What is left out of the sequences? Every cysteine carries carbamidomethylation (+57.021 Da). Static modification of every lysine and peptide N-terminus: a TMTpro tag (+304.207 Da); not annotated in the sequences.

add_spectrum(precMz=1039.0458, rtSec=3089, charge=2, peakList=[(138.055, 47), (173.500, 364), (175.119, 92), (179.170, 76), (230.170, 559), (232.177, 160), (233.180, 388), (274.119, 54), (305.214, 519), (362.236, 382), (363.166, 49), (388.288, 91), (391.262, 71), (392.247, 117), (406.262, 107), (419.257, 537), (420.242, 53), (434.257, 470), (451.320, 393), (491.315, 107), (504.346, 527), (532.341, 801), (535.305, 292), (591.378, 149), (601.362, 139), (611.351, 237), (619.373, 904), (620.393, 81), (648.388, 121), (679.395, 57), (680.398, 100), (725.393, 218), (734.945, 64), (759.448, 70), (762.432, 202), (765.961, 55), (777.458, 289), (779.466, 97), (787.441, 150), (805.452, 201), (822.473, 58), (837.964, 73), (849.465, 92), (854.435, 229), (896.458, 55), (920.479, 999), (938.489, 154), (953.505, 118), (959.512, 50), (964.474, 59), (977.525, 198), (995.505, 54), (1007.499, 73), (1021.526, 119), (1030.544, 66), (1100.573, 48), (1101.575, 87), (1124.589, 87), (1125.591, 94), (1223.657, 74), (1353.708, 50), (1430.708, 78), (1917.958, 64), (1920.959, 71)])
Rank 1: ETLNSQFVENCK
Posterior probability: 0.99
Modifications: only the fixed ones
Elemental formula: C77[13C]14H147N19[15N]4O29S
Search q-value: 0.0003
Source protein: Mitochondrial ubiquitin ligase activator of NFKB 1 (Mul1, A6ITH8)
Residues: 80-91
Organism: Rattus norvegicus
Fragment ions: 451.320 [y1], 611.351 [y2], 725.393 [y3], 854.435 [y4], 953.505 [y5], 1100.573 [y6], 434.257 [b1], 535.305 [b2], 648.388 [b3], 762.432 [b4], 849.465 [b5], 977.525 [b6], 1124.589 [b7], 1223.657 [b8], 959.512 [b6-H2O], 406.262 [a1], 620.393 [a3], 1030.544 [p-NH3++], 363.166 [int SQF], 305.214 [cleaved tag], 1125.591 [b7 isotope]

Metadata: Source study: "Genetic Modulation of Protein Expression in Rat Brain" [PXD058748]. Source organism: Rattus norvegicus. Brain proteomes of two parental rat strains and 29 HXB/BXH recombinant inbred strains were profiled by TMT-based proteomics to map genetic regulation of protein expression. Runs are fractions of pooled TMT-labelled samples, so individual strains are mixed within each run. Sample details: material: whole brain. Enzymatic digestion was performed using trypsin. These are HCD spectra acquired on Orbitrap Fusion.